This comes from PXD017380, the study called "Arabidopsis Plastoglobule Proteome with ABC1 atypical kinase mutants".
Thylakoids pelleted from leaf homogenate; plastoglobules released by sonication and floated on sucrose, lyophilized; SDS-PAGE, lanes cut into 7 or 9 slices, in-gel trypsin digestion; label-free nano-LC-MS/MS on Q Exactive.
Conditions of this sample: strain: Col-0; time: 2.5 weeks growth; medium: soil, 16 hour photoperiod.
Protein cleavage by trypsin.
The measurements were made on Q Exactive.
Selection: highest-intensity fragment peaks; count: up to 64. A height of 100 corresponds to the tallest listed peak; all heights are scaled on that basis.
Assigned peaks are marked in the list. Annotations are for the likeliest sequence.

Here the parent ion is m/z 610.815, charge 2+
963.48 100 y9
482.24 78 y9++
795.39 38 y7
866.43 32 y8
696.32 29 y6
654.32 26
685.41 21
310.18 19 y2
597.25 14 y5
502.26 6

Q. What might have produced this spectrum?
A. GTVPAVVDGDYK - 99%

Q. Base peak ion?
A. The m/z 963.48 peak is y9, meaning the last 9 residues (PAVVDGDYK), charge 1+.

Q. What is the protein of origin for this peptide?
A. Glutathione S-transferase F9 (GSTF9, O80852), residues 51 to 62.